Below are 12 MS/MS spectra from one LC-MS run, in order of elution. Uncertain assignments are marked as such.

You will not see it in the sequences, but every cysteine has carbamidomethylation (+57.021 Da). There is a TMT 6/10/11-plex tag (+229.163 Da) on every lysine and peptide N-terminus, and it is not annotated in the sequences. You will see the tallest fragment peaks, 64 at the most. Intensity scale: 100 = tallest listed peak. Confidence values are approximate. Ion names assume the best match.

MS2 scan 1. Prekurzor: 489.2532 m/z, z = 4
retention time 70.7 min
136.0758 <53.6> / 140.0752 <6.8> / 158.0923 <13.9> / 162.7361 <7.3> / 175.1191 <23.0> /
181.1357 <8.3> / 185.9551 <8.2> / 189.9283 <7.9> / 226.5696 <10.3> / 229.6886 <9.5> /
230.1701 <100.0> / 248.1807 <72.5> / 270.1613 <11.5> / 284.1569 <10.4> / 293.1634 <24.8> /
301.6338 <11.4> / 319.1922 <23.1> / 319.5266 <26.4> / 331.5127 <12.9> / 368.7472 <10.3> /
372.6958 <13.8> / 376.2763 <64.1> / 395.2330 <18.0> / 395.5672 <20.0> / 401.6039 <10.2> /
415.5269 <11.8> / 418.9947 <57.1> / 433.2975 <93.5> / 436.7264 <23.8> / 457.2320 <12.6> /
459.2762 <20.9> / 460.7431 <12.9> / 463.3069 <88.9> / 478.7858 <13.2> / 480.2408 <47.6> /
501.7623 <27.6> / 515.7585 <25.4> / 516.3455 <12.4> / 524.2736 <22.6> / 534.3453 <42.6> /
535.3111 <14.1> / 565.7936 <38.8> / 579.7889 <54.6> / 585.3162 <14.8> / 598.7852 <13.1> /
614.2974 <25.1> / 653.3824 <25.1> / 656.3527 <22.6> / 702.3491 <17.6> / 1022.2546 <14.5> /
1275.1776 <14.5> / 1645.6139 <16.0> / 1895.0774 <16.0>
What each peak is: 230.1701 -> tag ion, 463.3069 -> y2, 376.2763 -> y1, 579.7889 -> b8++, 480.2408 -> b6++, 534.3453 -> y3, 515.7585 -> b7++, 436.7264 -> b5++, 372.6958 -> b4++
Proposed peptide: ENRDQSAQCTASK with an M+1 precursor
Conf.: almost certain

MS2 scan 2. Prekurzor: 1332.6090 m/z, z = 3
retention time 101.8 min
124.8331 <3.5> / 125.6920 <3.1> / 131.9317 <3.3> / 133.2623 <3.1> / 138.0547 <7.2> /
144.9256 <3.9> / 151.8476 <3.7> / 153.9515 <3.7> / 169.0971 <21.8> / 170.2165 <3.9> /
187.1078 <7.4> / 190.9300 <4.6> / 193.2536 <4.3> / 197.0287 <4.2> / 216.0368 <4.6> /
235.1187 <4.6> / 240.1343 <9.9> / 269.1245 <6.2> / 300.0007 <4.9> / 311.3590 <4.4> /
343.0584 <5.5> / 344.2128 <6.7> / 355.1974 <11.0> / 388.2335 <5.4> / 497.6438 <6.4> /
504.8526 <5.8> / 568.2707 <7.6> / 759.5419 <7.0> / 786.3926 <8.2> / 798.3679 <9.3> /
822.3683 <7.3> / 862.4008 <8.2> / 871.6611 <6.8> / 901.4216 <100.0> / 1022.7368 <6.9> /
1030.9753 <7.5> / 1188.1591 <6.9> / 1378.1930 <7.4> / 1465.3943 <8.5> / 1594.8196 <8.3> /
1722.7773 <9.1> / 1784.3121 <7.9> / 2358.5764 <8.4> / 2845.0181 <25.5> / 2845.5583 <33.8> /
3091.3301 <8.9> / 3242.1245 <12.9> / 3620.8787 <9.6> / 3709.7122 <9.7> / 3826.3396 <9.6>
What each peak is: 901.4216 -> b7, 169.0971 -> y2-H2O, 355.1974 -> y4, 240.1343 -> y3-H2O, 1722.7773 -> b14, 786.3926 -> b6, 568.2707 -> b9++, 187.1078 -> y2, 344.2128 -> b1, 269.1245 -> int. GNP
Proposed peptide: NAGNAEDPHTETQQPEATAAATSNPSSMTDTP(ox)GNPAAP with an M+2 precursor
Conf.: about even
Alternatives: NAGNAEDPHTETQQPEATAAATSNPSSM(ox)TDTPGNPAAP with an M+2 precursor (less likely)
The doubt is over which residue is modified.

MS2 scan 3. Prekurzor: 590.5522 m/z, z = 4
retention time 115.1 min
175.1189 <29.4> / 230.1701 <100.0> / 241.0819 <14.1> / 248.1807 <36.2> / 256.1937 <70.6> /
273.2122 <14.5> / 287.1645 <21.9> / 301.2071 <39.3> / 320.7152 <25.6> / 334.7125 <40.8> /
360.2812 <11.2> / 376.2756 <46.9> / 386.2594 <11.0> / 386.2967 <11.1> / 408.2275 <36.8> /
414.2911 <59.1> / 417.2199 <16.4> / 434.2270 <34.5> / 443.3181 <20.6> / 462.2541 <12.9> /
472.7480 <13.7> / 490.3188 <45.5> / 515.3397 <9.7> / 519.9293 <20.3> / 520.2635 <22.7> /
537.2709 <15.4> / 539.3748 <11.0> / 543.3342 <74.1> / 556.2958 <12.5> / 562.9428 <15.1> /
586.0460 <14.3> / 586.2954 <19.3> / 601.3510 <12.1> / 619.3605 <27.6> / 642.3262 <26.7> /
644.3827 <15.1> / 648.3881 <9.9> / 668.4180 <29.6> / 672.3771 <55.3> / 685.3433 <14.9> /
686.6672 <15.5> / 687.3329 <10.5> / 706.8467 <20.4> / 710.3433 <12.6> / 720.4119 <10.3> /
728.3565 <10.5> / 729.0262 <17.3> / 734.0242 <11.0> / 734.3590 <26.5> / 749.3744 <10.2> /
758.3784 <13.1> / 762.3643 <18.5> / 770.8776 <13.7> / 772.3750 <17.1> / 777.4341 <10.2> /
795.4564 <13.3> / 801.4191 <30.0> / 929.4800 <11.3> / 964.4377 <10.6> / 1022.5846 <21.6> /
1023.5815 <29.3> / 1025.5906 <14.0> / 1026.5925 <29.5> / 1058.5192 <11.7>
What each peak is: 230.1701 -> tag ion, 543.3342 -> b3, 414.2911 -> b2, 672.3771 -> b4, 301.2071 -> b1, 408.2275 -> y6++, 434.2270 -> y10+++, 801.4191 -> b5, 175.1189 -> y1, 642.3262 -> y10-NH3++, 520.2635 -> y12+++ 13C, 287.1645 -> y4++, 706.8467 -> y11-NH3++, 519.9293 -> y12+++, 586.2954 -> precursor-NH3++++ 13C, 772.3750 -> b11++, 417.2199 -> y3, 686.6672 -> y16+++, 537.2709 -> y8++, 562.9428 -> y13+++, 644.3827 -> a4, 685.3433 -> y5-NH3, 273.2122 -> a1, 586.0460 -> precursor-NH3++++, 770.8776 -> y12-NH3++, 472.7480 -> y7++, 556.2958 -> y4-NH3, 1058.5192 -> b7, 929.4800 -> b6, 386.2967 -> a2, 964.4377 -> y15-NH3++, 515.3397 -> a3
Proposed peptide: ALEEEQEAREELERQNR with an M+1 precursor
Conf.: almost certain

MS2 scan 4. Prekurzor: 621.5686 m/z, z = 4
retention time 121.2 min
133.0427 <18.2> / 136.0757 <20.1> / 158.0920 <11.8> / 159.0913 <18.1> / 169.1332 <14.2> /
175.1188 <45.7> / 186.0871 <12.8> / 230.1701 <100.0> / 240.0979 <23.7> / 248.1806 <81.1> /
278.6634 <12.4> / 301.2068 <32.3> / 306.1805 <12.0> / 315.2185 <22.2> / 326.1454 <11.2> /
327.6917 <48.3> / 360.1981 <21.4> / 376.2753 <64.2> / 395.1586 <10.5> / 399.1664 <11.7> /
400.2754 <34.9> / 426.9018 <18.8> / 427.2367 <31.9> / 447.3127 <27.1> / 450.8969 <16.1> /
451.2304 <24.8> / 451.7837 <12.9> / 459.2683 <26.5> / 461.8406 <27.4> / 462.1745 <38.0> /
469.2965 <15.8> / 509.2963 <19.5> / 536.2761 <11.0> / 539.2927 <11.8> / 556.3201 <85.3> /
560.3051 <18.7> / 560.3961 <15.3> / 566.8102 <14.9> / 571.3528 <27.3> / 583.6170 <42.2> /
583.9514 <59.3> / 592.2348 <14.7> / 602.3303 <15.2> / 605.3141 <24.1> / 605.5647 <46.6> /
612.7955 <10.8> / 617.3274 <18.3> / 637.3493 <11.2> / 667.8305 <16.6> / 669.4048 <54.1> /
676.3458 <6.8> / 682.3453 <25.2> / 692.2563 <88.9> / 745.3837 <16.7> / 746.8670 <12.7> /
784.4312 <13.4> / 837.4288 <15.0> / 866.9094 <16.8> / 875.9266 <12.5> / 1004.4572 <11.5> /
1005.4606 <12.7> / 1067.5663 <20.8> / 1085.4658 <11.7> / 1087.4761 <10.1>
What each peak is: 230.1701 -> tag ion, 556.3201 -> y5, 669.4048 -> y6, 175.1188 -> y1, 400.2754 -> b2, 301.2068 -> b1, 459.2683 -> y4, 360.1981 -> y3, 1067.5663 -> y9, 560.3051 -> b3, 617.3274 -> b4, 133.0427 -> imm(C(cam)), 159.0913 -> imm(W), 745.3837 -> b5, 784.4312 -> y7, 278.6634 -> y5++, 539.2927 -> y5-NH3, 158.0920 -> y1-NH3, 399.1664 -> int. DPW
Proposed peptide: AVCGQP(ox)GMPRDPWDLPVGQR with an M+2 precursor
Conf.: more likely than not
Alternatives: AVCGQPGM(ox)PRDPWDLPVGQR with an M+2 precursor (less likely)
The doubt is over which residue is modified.

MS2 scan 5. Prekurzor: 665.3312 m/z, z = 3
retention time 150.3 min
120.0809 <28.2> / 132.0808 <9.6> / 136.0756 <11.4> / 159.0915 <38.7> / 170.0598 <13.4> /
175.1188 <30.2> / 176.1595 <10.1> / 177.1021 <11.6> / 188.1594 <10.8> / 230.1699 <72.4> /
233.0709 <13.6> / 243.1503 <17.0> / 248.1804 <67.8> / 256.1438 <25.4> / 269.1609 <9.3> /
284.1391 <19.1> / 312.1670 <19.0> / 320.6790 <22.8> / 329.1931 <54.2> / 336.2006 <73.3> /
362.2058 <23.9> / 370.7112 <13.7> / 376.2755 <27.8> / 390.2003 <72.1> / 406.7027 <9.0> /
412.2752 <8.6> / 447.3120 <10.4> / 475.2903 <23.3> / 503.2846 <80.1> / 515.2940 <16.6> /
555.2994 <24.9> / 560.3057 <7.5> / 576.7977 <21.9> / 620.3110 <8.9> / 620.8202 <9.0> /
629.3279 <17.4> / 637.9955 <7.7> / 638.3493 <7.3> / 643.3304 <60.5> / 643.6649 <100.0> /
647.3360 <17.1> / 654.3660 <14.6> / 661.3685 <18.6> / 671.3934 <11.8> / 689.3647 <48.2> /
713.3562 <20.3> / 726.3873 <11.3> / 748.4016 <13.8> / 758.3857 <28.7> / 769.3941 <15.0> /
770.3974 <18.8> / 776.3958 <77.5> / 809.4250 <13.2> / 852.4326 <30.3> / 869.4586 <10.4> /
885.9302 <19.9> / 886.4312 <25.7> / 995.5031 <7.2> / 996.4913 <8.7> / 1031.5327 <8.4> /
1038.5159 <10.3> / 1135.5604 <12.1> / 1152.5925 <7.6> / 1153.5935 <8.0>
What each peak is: 643.6649 -> precursor-CH4SO+++ 13C, 503.2846 -> b2, 776.3958 -> b4, 336.2006 -> y6++, 230.1699 -> tag ion, 390.2003 -> b1, 643.3304 -> precursor-CH4SO+++, 329.1931 -> y3, 689.3647 -> b3, 159.0915 -> imm(W), 175.1188 -> y1, 758.3857 -> b4-H2O, 256.1438 -> int. PW-CO, 555.2994 -> y5-NH3, 362.2058 -> a1, 475.2903 -> a2, 284.1391 -> int. PW, 312.1670 -> y3-NH3, 770.3974 -> y7-NH3 13C, 661.3685 -> a3, 243.1503 -> y4++, 769.3941 -> y7-NH3, 654.3660 -> y6-NH3, 748.4016 -> a4, 671.3934 -> y6, 869.4586 -> y8-CH4SO, 996.4913 -> precursor++, 1153.5935 -> y10-CH4SO 13C, 1152.5925 -> y10-CH4SO
Proposed peptide: CLWSPWM(ox)DVSRPGR with an M+2 precursor
Conf.: more likely than not
Alternatives: CLWSP(ox)WMDVSRPGR with an M+2 precursor (less likely); CLWSPW(ox)MDVSRPGR with an M+2 precursor (less likely)
The doubt is over which residue is modified.

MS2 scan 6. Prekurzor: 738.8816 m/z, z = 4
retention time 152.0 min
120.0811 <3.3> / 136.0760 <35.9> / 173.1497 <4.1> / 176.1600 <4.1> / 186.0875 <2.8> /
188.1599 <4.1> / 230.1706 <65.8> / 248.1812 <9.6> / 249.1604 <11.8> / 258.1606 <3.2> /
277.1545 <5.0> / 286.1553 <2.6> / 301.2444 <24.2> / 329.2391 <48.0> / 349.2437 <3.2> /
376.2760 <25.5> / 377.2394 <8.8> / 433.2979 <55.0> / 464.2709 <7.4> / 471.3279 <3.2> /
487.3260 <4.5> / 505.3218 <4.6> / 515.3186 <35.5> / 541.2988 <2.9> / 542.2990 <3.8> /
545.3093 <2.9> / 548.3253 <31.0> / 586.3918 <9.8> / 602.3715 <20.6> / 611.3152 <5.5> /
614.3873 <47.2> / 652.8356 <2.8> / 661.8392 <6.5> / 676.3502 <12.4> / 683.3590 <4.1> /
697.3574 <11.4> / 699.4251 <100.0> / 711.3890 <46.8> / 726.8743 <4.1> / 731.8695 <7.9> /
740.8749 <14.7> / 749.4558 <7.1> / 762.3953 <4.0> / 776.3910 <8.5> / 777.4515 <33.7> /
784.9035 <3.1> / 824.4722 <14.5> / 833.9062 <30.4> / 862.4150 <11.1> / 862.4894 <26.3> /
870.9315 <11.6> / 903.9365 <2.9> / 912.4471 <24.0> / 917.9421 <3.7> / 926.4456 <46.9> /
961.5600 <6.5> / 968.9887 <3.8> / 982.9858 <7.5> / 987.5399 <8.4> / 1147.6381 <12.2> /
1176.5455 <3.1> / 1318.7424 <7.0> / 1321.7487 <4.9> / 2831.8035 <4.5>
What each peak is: 230.1706 -> tag ion, 433.2979 -> y2, 926.4456 -> b16++, 711.3890 -> y4, 136.0760 -> imm(Y), 548.3253 -> y3, 833.9062 -> b14++, 376.2760 -> y1, 740.8749 -> b12++, 824.4722 -> y5, 676.3502 -> b4, 249.1604 -> int. IY-CO, 697.3574 -> b11++, 862.4150 -> b15++, 377.2394 -> b1, 776.3910 -> b13++, 987.5399 -> y6, 731.8695 -> b12-H2O++, 982.9858 -> b17++, 464.2709 -> b2, 661.8392 -> b10++, 611.3152 -> b9++, 277.1545 -> int. IY, 542.2990 -> y7-NH3++, 120.0811 -> imm(F), 349.2437 -> a1, 186.0875 -> int. GQ, 652.8356 -> b10-H2O++
Proposed peptide: FSPDGNRFATASADGQIYIYDGK with an M+1 precursor
Conf.: almost certain

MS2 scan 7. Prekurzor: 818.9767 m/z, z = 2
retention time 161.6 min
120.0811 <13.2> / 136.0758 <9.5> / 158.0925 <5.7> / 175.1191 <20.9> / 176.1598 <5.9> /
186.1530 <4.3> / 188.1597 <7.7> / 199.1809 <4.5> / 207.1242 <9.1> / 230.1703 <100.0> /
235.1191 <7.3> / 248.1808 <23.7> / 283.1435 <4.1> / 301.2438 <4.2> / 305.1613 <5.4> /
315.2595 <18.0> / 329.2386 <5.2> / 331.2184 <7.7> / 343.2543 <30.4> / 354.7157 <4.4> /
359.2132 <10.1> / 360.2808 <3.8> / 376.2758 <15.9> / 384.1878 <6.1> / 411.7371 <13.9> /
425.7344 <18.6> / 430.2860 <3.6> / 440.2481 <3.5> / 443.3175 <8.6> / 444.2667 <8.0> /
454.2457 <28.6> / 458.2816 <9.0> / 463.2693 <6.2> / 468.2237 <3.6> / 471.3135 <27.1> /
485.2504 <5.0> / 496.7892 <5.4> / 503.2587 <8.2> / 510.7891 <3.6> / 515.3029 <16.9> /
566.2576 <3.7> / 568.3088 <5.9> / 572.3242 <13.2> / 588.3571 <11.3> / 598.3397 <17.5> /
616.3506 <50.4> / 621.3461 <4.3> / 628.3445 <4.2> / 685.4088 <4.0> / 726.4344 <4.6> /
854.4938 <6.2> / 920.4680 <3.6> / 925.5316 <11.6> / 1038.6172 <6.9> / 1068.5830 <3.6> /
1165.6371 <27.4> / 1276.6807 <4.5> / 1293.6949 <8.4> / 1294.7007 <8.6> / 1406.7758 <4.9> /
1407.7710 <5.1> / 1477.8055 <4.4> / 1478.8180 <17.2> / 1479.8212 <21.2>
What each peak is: 230.1703 -> tag ion, 343.2543 -> b1, 1165.6371 -> y10, 471.3135 -> b2, 175.1191 -> y1, 315.2595 -> a1, 598.3397 -> y4, 120.0811 -> imm(F), 925.5316 -> b7, 136.0758 -> imm(Y), 1294.7007 -> y11 13C, 443.3175 -> a2, 1293.6949 -> y11, 1038.6172 -> b8, 854.4938 -> b6, 384.1878 -> int. QPSA, 568.3088 -> int. PSAQAL, 158.0925 -> y1-NH3, 305.1613 -> y2-NH3, 485.2504 -> y3, 726.4344 -> b5, 1276.6807 -> y11-NH3, 1068.5830 -> y9, 468.2237 -> y3-NH3
Proposed peptide: LQPSAQALIYFR with an M+1 precursor
Conf.: almost certain

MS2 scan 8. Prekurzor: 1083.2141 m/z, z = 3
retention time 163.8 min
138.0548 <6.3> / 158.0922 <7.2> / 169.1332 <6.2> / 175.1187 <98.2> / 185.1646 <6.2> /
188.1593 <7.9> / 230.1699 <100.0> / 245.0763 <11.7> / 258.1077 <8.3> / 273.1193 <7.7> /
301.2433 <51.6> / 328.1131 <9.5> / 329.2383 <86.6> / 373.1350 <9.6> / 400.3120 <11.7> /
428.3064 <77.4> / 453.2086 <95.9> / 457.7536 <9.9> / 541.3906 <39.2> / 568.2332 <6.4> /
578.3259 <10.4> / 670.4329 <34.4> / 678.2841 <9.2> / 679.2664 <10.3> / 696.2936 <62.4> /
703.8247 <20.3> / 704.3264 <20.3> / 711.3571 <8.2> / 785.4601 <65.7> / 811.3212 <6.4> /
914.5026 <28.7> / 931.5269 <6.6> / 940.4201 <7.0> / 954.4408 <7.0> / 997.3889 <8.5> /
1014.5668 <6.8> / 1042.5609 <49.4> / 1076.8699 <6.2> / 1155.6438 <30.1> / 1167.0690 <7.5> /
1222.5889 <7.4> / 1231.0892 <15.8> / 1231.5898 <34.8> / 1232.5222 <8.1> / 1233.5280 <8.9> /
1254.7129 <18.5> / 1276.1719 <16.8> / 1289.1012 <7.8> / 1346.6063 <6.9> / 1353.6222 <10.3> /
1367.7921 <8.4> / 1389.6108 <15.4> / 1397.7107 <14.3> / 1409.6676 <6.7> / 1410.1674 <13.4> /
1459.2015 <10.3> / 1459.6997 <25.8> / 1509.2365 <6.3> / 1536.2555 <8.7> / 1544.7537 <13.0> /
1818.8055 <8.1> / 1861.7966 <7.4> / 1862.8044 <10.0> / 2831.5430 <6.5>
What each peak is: 230.1699 -> tag ion, 175.1187 -> y1, 453.2086 -> y3, 329.2383 -> b1, 428.3064 -> b2, 785.4601 -> b5, 696.2936 -> y5, 301.2433 -> a1, 1042.5609 -> b7, 541.3906 -> b3, 1231.5898 -> y21++, 670.4329 -> b4, 1155.6438 -> b8, 914.5026 -> b6, 1459.6997 -> y25++, 704.3264 -> y11++ 13C, 703.8247 -> y11++, 1254.7129 -> b9, 1276.1719 -> b21++, 1389.6108 -> y11-NH3, 1397.7107 -> b23++, 1410.1674 -> y24++, 245.0763 -> int. ED, 400.3120 -> a2, 679.2664 -> y5-NH3, 1353.6222 -> y23++, 1862.8044 -> y16-NH3, 373.1350 -> int. DEQ, 678.2841 -> y5-H2O, 1367.7921 -> b10, 258.1077 -> int. EQ, 711.3571 -> int. PVGRWD, 1289.1012 -> y22++, 273.1193 -> y2-NH3, 1167.0690 -> y20++, 1861.7966 -> y16-H2O, 158.0922 -> y1-NH3, 940.4201 -> y16++, 1014.5668 -> a7, 568.2332 -> y4, 811.3212 -> y6, 1076.8699 -> precursor-H2O+++
Proposed peptide: VVIEDEQLVLGASQ(deam)EPVGRWDQDYDR with an M+1 precursor
Conf.: highly likely
Alternatives: VVIEDEQLVLGASQEPVGRWDQDYDR with an M+2 precursor (less likely)
The extra dalton could be deamidation or an isotope peak.

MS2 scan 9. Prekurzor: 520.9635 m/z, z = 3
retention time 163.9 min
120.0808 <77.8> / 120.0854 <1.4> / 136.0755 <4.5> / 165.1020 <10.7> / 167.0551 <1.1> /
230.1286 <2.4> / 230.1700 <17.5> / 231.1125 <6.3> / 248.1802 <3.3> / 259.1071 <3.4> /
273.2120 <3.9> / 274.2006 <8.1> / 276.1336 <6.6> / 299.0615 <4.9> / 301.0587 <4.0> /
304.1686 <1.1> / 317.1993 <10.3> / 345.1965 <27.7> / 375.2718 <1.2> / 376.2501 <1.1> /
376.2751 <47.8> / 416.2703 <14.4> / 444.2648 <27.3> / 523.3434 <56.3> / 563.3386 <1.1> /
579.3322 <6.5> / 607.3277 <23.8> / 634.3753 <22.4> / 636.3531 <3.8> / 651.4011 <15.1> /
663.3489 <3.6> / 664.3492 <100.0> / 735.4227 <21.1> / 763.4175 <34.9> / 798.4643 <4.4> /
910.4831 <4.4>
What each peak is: 664.3492 -> b4, 120.0808 -> imm(F), 523.3434 -> y2, 376.2751 -> y1, 763.4175 -> b5, 345.1965 -> b1, 444.2648 -> b2, 607.3277 -> b3, 634.3753 -> y3-NH3, 735.4227 -> a5, 230.1700 -> tag ion, 651.4011 -> y3, 416.2703 -> a2, 317.1993 -> a1, 276.1336 -> int. FQ, 579.3322 -> a3, 136.0755 -> imm(Y), 798.4643 -> y4, 910.4831 -> b6, 636.3531 -> a4
Proposed peptide: DVYGVFQFK
Conf.: almost certain

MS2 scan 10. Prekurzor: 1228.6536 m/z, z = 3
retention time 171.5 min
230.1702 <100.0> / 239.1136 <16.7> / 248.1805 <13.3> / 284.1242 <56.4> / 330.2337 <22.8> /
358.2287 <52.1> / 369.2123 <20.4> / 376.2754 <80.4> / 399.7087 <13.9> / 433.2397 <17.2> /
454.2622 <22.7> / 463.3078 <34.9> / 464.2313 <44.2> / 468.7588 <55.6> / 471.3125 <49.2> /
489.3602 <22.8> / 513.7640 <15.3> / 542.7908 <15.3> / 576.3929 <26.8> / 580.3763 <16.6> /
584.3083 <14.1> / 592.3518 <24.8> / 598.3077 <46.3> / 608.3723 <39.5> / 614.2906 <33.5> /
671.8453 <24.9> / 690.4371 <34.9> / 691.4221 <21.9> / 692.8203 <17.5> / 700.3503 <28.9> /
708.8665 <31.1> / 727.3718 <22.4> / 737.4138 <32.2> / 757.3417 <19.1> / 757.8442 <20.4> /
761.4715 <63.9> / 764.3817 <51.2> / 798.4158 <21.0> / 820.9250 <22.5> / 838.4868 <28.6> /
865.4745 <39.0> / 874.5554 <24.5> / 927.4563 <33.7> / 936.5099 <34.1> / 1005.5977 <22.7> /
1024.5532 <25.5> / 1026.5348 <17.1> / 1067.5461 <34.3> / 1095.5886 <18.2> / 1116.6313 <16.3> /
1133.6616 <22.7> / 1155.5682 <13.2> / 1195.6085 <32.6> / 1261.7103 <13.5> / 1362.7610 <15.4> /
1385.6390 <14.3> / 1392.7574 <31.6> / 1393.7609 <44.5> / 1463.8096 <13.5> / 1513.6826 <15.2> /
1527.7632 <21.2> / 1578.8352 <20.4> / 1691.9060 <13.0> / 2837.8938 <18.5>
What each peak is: 230.1702 -> tag ion, 376.2754 -> y1, 761.4715 -> y5, 468.7588 -> b6++, 358.2287 -> b1, 764.3817 -> b11++, 471.3125 -> b2, 598.3077 -> b8++, 608.3723 -> b3, 865.4745 -> b5, 690.4371 -> y4, 1067.5461 -> b7, 936.5099 -> b6, 1195.6085 -> b8, 737.4138 -> b4, 700.3503 -> b10++, 576.3929 -> y3, 671.8453 -> b9++, 874.5554 -> y6, 489.3602 -> y2, 330.2337 -> a1, 1133.6616 -> y8, 1005.5977 -> y7, 820.9250 -> b12++, 1527.7632 -> b11, 1578.8352 -> y12, 369.2123 -> b4++, 433.2397 -> b5++, 239.1136 -> int. TH, 580.3763 -> a3, 1116.6313 -> y8-NH3, 1362.7610 -> y10, 1261.7103 -> y9, 1463.8096 -> y11, 1691.9060 -> y13
Proposed peptide: QLHEQAMQFGQLLTHLDTTQQMIANSLK with an M+1 precursor
Conf.: almost certain

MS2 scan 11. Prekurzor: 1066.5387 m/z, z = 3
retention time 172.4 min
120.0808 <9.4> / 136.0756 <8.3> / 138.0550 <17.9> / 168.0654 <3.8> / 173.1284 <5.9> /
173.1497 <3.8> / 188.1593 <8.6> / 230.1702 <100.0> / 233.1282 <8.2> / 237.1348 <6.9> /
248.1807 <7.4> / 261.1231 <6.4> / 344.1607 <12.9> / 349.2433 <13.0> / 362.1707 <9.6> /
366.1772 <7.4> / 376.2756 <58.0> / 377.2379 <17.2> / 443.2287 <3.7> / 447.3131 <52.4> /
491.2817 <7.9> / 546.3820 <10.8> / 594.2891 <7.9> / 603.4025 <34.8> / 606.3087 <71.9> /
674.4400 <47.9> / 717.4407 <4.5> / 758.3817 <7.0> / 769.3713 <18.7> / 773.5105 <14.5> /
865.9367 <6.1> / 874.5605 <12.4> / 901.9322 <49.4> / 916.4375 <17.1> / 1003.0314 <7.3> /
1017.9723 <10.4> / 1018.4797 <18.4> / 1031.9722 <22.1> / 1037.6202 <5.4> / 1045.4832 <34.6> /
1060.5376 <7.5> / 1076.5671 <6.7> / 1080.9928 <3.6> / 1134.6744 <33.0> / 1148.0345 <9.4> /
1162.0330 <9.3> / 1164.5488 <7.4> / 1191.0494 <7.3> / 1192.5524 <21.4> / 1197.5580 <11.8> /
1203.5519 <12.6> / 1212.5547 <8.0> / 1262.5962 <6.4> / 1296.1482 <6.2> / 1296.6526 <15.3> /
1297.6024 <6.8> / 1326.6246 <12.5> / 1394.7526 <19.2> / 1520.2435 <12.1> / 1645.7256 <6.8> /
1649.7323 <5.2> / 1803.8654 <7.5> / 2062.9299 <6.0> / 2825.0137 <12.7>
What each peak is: 230.1702 -> tag ion, 606.3087 -> b3, 376.2756 -> y1, 447.3131 -> y2, 901.9322 -> b12++, 674.4400 -> y5, 603.4025 -> y4, 1045.4832 -> b6, 1134.6744 -> y9, 1031.9722 -> b14++, 1192.5524 -> b7, 1394.7526 -> y11, 769.3713 -> b4, 377.2379 -> b1, 916.4375 -> b5, 1296.6526 -> y20++ 13C, 773.5105 -> y6, 349.2433 -> a1, 344.1607 -> int. PYT-H2O, 1203.5519 -> b17-H2O++, 874.5605 -> y7, 546.3820 -> y3, 362.1707 -> int. PYT, 120.0808 -> imm(F), 1162.0330 -> b16++, 136.0756 -> imm(Y), 233.1282 -> int. PY-CO, 1212.5547 -> b17++, 491.2817 -> b2, 1060.5376 -> precursor-NH3+++, 1164.5488 -> a7, 1003.0314 -> y16++, 1297.6024 -> b19++, 1076.5671 -> y17++, 261.1231 -> int. PY, 1296.1482 -> y20++, 2062.9299 -> b14, 1037.6202 -> y8
Proposed peptide: FNDYFEFPRELDMEPYTVAGVAK with an M+1 precursor
Conf.: almost certain

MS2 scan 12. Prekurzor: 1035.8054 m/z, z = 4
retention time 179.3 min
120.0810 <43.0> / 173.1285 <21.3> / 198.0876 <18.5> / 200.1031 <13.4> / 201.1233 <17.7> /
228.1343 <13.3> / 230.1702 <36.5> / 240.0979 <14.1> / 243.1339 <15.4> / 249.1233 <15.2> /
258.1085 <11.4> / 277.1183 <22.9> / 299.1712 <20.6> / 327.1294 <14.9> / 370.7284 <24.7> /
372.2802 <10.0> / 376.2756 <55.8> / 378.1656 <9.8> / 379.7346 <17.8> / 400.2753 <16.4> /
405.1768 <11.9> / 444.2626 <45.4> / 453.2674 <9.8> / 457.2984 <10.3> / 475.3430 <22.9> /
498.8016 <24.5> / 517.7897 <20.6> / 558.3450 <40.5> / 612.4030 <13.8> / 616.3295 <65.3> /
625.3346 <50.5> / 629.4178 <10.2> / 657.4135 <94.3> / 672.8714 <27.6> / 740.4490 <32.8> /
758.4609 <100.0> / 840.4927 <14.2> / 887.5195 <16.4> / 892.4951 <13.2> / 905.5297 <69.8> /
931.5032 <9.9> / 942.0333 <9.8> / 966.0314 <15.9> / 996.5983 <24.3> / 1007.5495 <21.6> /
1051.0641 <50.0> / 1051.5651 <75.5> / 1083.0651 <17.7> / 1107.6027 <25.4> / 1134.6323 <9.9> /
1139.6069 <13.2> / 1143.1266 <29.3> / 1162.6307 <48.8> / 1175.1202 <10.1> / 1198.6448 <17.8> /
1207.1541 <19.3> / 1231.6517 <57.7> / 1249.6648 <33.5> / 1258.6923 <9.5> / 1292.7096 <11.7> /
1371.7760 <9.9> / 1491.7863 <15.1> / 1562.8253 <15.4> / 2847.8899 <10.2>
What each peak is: 758.4609 -> b6, 657.4135 -> b5, 1051.5651 -> y16-CH4SO++ 13C, 905.5297 -> b7, 1231.6517 -> b10-H2O, 376.2756 -> y1, 1051.0641 -> y16-CH4SO++, 1162.6307 -> b9, 120.0810 -> imm(F), 558.3450 -> b4, 230.1702 -> tag ion, 1249.6648 -> b10, 740.4490 -> b6-H2O, 1143.1266 -> y18-CH4SO++, 1107.6027 -> y17-CH4SO++, 498.8016 -> y6++, 996.5983 -> y6, 475.3430 -> y2, 277.1183 -> int. FE, 173.1285 -> int. TV-CO, 299.1712 -> int. AVQ, 201.1233 -> int. TV, 1083.0651 -> y16++, 887.5195 -> b7-H2O, 400.2753 -> b2, 966.0314 -> y14++, 1562.8253 -> b13, 243.1339 -> int. IE, 249.1233 -> int. TF, 1491.7863 -> b12, 840.4927 -> y5, 240.0979 -> int. EQ-H2O, 612.4030 -> y3, 200.1031 -> int. QA, 228.1343 -> int. VQ, 1139.6069 -> y17++, 892.4951 -> y13++, 405.1768 -> int. FEQ, 258.1085 -> int. EQ, 457.2984 -> b3, 629.4178 -> a5, 1175.1202 -> y18++, 372.2802 -> a2, 1371.7760 -> y9, 1134.6323 -> a9, 378.1656 -> int. TFE, 1258.6923 -> y8
Proposed peptide: GIGTVTFEQSIEAVQAISM(ox)FNGQLLFDRPMHVK with an M+2 precursor
Conf.: almost certain

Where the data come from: The specimen is from Homo sapiens. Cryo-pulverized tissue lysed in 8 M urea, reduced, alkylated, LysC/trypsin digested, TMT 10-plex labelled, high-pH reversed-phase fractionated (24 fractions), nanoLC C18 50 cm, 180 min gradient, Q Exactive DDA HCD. The sample: material: lung tissue; clinical group: never-smoker lung adenocarcinoma without EGFR or ALK alteration; extract: tryptic peptides, high-pH reversed-phase fraction, global proteome; fraction: 20. Proteins were subjected to digestion with trypsin. Instrument and fragmentation method: Q Exactive, HCD.